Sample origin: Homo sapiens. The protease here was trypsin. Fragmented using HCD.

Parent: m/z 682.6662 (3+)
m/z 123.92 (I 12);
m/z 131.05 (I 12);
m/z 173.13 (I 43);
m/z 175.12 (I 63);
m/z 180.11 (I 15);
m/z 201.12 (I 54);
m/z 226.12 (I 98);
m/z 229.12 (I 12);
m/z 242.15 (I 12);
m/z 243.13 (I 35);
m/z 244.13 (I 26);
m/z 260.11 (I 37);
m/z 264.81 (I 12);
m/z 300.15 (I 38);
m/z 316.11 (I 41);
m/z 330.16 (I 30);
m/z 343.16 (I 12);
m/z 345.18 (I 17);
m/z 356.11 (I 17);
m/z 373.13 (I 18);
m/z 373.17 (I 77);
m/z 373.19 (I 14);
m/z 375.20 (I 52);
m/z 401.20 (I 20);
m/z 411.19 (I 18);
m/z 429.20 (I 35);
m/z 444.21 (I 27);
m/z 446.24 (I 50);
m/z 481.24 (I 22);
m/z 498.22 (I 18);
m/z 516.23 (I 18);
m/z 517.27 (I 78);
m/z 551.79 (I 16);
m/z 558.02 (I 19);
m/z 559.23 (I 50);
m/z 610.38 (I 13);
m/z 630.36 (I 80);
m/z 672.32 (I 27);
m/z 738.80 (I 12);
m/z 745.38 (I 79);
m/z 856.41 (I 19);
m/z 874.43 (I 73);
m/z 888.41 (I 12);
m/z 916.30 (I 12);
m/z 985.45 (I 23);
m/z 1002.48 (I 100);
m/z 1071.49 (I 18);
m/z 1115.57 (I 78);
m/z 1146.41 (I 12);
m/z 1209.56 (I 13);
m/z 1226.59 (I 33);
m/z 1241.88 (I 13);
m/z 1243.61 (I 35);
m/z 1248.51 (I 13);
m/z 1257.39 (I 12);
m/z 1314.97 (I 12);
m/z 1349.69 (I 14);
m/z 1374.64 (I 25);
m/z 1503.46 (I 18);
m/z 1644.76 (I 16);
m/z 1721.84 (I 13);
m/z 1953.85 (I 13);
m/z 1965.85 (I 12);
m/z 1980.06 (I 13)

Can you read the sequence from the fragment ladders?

At charge 3+, a precursor m/z of 682.6662 gives a neutral mass of 2044.977 Da.

y series, read from the C-terminus, starting from water plus a proton (19.018):
y1 175.12: +156.10 = R
y3 375.20: +200.08 = perhaps A + E (order unknown)
y4 446.24: +71.04 = A
y5 517.27: +71.03 = A
y6 630.36: +113.09 = L/I
y7 745.38: +115.02 = D
y8 874.43: +129.05 = E
y9 1002.48: +128.05 = Q
y10 1115.57: +113.09 = L/I
Final y -> MH+: 930.41 = an unresolved gap

The b ions, taken from the N-terminus, build up from a proton (1.007):
b1 131.05: +130.04 = S with the terminal +43.01
b2 244.13: +113.08 = L/I
b3 373.17: +129.04 = E
b4 444.21: +71.04 = A
b5 559.23: +115.02 = D
b6 672.32: +113.09 = L/I

b 672.32 plus y 1115.57 differs from the neutral mass plus two protons by 259.10 = perhaps C(+57.02) + V, or M + Q (order unknown)

The steps fix [+43.0058]-SLEADL[gap 259.10]LQEDLAA[gap 200.08]R, where a mass stands for residues that they leave open. Each L may be isoleucine.

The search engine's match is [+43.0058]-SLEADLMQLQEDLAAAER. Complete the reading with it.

MQ accounts for the 259.10 gap (calc. 259.099).
AE accounts for the 200.08 gap (calc. 200.080).
Total: 2044.974 Da calculated, 2044.977 Da from the precursor.

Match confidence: 0.99
Marked peaks: 175.12 (y1), 375.20 (y3), 446.24 (y4), 517.27 (y5), 630.36 (y6), 745.38 (y7), 373.19 (y7++), 874.43 (y8), 1002.48 (y9), 1115.57 (y10), 131.05 (b1), 244.13 (b2), 373.17 (b3), 444.21 (b4), 559.23 (b5), 672.32 (b6), 856.41 (y8-H2O), 985.45 (y9-NH3), 1226.59 (y11-NH3), 226.12 (b2-H2O), 345.18 (a3), 201.12 (internal DL-CO), 229.12 (internal DL), 242.15 (internal QL), 243.13 (internal LE), 260.11 (internal MQ), 300.15 (internal ADL), 316.11 (internal EAD), 343.16 (internal AAAE), 373.13 (internal QED), 429.20 (internal LEAD)